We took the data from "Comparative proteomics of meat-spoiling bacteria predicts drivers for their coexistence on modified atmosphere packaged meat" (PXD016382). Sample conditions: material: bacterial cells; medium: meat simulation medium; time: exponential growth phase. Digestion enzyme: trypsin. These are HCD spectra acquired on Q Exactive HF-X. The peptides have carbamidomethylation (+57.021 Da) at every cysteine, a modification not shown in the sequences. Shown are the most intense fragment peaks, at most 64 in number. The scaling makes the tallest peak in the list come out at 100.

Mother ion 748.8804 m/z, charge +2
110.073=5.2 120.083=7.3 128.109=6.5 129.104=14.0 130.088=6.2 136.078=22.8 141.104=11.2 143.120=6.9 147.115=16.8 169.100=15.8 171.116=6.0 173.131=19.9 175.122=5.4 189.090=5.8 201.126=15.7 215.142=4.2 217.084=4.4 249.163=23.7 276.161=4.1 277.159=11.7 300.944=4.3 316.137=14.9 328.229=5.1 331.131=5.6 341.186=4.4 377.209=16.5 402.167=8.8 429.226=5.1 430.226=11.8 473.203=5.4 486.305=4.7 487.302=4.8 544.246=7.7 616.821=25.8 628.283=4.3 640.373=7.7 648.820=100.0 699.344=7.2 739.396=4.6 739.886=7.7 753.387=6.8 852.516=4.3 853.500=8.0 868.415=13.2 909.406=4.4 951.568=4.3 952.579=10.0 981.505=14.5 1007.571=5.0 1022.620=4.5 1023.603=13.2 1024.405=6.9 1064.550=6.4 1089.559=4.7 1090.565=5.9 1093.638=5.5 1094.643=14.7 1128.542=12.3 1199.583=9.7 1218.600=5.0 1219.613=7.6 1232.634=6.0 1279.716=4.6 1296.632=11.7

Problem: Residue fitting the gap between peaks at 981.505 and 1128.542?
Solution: The gap is 147.037, which matches methionine (M) with oxidation, residue mass 147.035.

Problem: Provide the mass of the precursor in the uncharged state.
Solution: Result 1495.746 Da; calc: (m/z − 1.00728) × 2.

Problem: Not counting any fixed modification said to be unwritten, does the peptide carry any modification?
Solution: Yes; oxidation on M5.

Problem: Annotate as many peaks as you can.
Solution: 147.12 y(1) +K; 276.16 y(2) +E; 377.21 y(3) +T; 753.39 y(6) +NYV; 868.42 y(7) +D; 981.51 y(8) +L; 1128.54 y(9) +M[+15.9949]; 1199.58 y(10) +A; 1296.63 y(11) +P; 648.82 y(11)(2+); 699.34 y(12)(2+) +T; 201.13 b(2) +VT; 129.10 y(1)-18; 130.09 y(1)-17; 1232.63 y(11)-64; 616.82 y(11)-64(2+); 173.13 a(2); 141.10 int PA-28; 169.10 int PA; 316.14 int PAM[+15.9949]; 429.23 int PAM[+15.9949]L; 136.08 imm. Y

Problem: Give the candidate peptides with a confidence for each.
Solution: VTPAM[+15.9949]LDNYVTEK
Certainty: high

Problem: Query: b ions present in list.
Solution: b2.

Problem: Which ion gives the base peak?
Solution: Ion: y(11)(2+). m/z: 648.820. Corresponds to the last 11 residues (PAMLDNYVTEK), charge 2+.

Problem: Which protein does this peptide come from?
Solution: Aminotransferase (dapX, A0A2X0QQA9, Brochothrix thermosphacta), residues 149 to 161; the same sequence is also encoded elsewhere (other genes: 1).